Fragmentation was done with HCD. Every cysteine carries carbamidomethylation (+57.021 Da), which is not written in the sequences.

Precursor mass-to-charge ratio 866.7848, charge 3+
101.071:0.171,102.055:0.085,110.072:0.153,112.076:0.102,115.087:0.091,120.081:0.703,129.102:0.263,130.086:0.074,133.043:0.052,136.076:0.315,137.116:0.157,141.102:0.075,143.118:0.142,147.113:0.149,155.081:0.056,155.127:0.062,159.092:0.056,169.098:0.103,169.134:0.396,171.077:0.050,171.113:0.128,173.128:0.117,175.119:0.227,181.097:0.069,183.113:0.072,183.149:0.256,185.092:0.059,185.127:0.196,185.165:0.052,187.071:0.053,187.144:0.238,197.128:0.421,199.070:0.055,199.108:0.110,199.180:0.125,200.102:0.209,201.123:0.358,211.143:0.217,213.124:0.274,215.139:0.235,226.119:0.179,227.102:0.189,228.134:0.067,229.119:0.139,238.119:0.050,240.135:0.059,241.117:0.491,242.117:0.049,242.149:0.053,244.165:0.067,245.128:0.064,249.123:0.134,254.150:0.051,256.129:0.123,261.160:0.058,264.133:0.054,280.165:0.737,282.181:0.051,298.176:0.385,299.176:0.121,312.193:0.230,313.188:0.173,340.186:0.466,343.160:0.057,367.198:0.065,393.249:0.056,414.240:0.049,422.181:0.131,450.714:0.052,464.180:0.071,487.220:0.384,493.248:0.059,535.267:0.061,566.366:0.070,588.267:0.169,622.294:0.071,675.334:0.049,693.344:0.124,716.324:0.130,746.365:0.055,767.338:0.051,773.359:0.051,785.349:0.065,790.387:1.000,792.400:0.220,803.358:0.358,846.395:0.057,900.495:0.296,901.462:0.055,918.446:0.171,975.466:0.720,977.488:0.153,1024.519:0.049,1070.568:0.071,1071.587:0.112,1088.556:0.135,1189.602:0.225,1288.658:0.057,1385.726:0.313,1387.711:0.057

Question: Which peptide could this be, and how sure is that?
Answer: [Acetyl]-DVVMTQSPLSLPVTLGQPASISCR (high, 99%)

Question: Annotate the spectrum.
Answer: 101.071 = immonium Q | 133.043 = immonium C(cam) | 175.119 = y1 | 229.119 = a2 | 238.119 = int PAS-H2O | 256.129 = int PAS | 280.165 = int SPL-H2O | 298.176 = int SPL | 422.181 = y3 | 450.714 = y8-H2O^2 | 487.220 = b4 | 535.267 = y4 | 588.267 = b5 | 622.294 = y5 | 675.334 = y6-H2O | 693.344 = y6 | 716.324 = b6 | 773.359 = y7-NH3 | 785.349 = b7-H2O | 790.387 = y7 | 803.358 = b7 | 918.446 = y8 | 975.466 = y9 | 1088.556 = y10 | 1189.602 = y11 | 1288.658 = y12 | 1385.726 = y13

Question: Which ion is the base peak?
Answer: m/z: 790.387 | Ion: y7 | Description: the last 7 residues (PASISCR), charge 1+

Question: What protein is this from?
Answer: Immunoglobulin kappa variable 2D-30 (IGKV2D-30, A0A075B6S6), residues 21 to 44; number of other genes with the same peptide: 1.